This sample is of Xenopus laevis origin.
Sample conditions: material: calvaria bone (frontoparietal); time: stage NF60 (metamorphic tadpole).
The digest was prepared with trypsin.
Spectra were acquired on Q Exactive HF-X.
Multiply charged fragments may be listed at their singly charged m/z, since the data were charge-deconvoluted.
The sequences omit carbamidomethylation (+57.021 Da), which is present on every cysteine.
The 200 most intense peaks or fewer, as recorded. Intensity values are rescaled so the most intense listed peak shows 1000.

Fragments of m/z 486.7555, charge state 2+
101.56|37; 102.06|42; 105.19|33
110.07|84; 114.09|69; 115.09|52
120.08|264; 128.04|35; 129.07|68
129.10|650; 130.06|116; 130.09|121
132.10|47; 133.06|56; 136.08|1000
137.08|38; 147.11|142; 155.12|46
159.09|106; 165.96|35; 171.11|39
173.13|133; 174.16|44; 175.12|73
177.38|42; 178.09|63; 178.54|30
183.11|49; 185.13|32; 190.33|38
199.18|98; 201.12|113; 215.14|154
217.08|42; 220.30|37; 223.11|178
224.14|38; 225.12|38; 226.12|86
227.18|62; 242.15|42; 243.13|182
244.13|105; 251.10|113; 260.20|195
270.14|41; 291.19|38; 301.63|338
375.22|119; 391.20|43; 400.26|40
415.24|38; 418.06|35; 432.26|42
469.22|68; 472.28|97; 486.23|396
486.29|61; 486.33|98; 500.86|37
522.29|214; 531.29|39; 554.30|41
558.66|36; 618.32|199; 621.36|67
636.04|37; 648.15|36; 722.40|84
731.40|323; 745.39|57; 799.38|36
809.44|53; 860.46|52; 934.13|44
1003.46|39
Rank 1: YSTVFIDK [near certain, 99%]
Modified residues: none | Precursor mass error: +0.1 ppm | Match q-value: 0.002 | Species: Xenopus laevis | Measured neutral mass: 971.496 Da
Fragment matches: Y immonium = 136.08, y1-18 = 129.10, F immonium = 120.08, y4 = 522.29, a2 = 223.11, y1 = 147.11, y1-17 = 130.09, y3 = 375.22, b2 = 251.10, y2-18 = 244.13, y6 = 722.40, y5 = 621.36, y7 = 809.44, Y immonium isotope = 137.08